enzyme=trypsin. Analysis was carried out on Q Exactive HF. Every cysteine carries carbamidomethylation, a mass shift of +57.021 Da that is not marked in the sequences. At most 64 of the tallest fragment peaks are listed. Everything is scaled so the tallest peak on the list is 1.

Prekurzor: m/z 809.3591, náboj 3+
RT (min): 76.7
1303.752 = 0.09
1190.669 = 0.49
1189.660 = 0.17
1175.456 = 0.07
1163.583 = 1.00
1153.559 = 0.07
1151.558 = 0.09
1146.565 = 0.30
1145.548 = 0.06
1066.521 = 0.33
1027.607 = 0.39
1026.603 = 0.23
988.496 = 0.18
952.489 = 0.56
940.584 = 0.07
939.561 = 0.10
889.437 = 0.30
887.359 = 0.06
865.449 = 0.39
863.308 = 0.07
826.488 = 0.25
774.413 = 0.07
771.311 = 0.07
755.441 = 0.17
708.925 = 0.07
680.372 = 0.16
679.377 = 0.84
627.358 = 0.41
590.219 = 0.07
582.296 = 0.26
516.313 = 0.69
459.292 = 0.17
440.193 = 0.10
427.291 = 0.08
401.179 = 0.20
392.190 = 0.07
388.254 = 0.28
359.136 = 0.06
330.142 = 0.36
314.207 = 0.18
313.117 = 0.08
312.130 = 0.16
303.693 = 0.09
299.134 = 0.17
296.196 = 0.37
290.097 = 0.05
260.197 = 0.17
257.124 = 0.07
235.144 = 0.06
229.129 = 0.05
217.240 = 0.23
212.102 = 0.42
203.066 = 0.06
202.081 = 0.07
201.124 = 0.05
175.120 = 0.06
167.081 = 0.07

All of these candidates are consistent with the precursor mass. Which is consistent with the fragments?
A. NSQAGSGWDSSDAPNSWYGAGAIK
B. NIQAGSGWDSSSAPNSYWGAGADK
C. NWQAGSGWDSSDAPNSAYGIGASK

Answer A: NSQAGSGWDSSDAPNSWYGAGAIK. How many b and y ions does each candidate match? 13 for A, 0 for B and 0 for C.

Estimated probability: 99%
Labelled peaks: 202.081 b2, 203.066 DS internal, 212.102 PN internal, 257.124 QAG internal, 260.197 y2, 290.097 DSS internal, 299.134 PNS internal, 312.130 b3-H2O, 313.117 b3-NH3, 314.207 y3-NH3, 330.142 b3, 359.136 GWD internal, 388.254 y4, 401.179 b4, 440.193 b5-H2O, 459.292 y5, 516.313 y6, 582.296 y11 2+, 679.377 y7, 771.311 b8-NH3, 865.449 y8, 952.489 y9, 1066.521 y10, 1146.565 y11-NH3, 1163.583 y11
Likely co-fragmented peptide: LSLLYSLAKPLNQR/2 at m/z 808.48, with 175.120 y1, 201.124 b2, 427.291 b4, 627.358 y5, 826.488 y7, 1026.603 y9, 1189.660 y10